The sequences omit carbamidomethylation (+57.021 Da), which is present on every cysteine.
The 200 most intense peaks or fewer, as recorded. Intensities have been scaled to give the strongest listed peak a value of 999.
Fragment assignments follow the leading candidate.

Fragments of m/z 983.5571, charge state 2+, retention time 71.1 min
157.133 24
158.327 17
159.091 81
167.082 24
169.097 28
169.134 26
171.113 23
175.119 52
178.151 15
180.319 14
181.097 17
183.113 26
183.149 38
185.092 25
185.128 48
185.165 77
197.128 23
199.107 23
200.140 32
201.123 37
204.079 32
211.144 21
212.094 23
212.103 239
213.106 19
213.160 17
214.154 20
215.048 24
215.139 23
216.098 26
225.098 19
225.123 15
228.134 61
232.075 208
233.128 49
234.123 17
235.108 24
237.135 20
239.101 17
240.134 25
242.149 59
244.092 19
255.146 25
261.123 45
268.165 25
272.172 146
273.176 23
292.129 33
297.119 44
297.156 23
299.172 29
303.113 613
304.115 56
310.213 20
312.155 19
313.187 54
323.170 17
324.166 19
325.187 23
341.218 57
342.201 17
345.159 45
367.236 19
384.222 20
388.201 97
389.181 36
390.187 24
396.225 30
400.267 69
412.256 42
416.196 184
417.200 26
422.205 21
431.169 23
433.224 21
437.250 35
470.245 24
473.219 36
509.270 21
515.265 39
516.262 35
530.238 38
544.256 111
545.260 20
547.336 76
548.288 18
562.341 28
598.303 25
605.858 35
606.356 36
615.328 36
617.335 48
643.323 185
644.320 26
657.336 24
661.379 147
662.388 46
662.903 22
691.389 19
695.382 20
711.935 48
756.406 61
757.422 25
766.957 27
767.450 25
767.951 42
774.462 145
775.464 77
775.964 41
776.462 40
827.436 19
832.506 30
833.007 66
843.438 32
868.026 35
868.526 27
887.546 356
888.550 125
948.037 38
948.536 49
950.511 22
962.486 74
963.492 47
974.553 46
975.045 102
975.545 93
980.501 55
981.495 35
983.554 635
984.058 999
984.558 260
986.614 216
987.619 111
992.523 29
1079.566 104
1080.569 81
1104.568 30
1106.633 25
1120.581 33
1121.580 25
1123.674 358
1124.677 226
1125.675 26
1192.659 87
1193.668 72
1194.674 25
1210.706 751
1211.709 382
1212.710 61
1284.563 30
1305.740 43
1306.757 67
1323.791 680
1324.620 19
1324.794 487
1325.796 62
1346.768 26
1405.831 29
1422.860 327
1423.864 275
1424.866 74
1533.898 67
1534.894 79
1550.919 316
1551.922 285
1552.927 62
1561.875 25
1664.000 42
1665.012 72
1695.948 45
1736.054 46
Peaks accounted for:
- 175.119: y1 +R
- 272.172: y2 +P
- 400.267: y3 +K
- 547.336: y4 +F
- 661.379: y5 +N
- 774.462: y6 +L
- 887.546: y7 +L
- 986.614: y8 +V
- 1123.674: y9 +H
- 562.341: y9 2+
- 1210.706: y10 +S
- 605.858: y10 2+
- 1323.791: y11 +L
- 1422.860: y12 +V
- 711.935: y12 2+
- 1550.919: y13 +Q
- 1664.000: y14 +I
- 832.506: y14 2+
- 868.026: y15 2+ +A
- 948.037: y16 2+ +C
- 232.075: b2 +AC
- 303.113: b3 +A
- 416.196: b4 +I
- 544.256: b5 +Q
- 643.323: b6 +V
- 756.406: b7 +L
- 843.438: b8 +S
- 980.501: b9 +H
- 1079.566: b10 +V
- 1192.659: b11 +L
- 1305.740: b12 +L
- 255.146: y2-NH3
- 1306.757: y11-NH3
- 1405.831: y12-NH3
- 1533.898: y13-NH3
- 766.957: y13-H2O 2+
- 962.486: b9-H2O
- 204.079: a2
- 388.201: a4
- 516.262: a5
- 615.328: a6
- 974.553: parent-H2O 2+
- 975.045: parent-NH3 2+
- 983.554: parent 2+
- 157.133: int(AI-CO)
- 183.113: int(LS-H2O)
- 185.128: int(AI)
- 185.165: int(VL-CO)
- 200.140: int(QV-CO)
- 201.123: int(LS)
- 213.160: int(VL)
- 214.154: int(IQ-CO)
- 225.098: int(SH)
- 228.134: int(QV)
- 237.135: int(HV)
- 242.149: int(IQ)
- 313.187: int(AIQ)
- 324.166: int(SHV)
- 341.218: int(IQV)
- 345.159: int(CAI)
- 412.256: int(AIQV)
- 437.250: int(VLSH)
- 473.219: int(CAIQ)
- 273.176: y2 M+1
- 304.115: b3 M+1
- 417.200: b4 M+1
- 545.260: b5 M+1
- 606.356: y10 2+ M+1
- 662.388: y5 M+1
- 775.464: y6 M+1
- 776.462: y6 M+2
- 868.526: y15 2+ M+1
- 888.550: y7 M+1
- 948.536: y16 2+ M+1
- 963.492: b9-H2O M+1
- 975.545: parent-NH3 2+ M+1
- 984.058: parent 2+ M+1
- 984.558: parent 2+ M+2
- 987.619: y8 M+1
- 1080.569: b10 M+1
- 1124.677: y9 M+1
- 1125.675: y9 M+2
- 1193.668: b11 M+1
- 1194.674: b11 M+2
- 1211.709: y10 M+1
- 1212.710: y10 M+2
- 1324.794: y11 M+1
- 1325.796: y11 M+2
- 1423.864: y12 M+1
- 1424.866: y12 M+2
- 1534.894: y13-NH3 M+1
- 1551.922: y13 M+1
- 1552.927: y13 M+2
- 1665.012: y14 M+1
Ranking:
1. ACAIQVLSHVLLNFKPR (very high)
Precursor error: +0.7 ppm
Backbone bonds with an ion: 16 of 16
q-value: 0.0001

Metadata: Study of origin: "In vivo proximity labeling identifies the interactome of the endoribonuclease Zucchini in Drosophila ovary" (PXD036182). The sample comes from Drosophila melanogaster. Sample conditions: material: ovary; genotype: transgenic Zucchini-TurboID; treatment: bait: Zucchini-TurboID; extract: streptavidin-enriched biotinylated peptides. Enzyme used for proteolysis: trypsin. Acquired on Orbitrap Eclipse with HCD.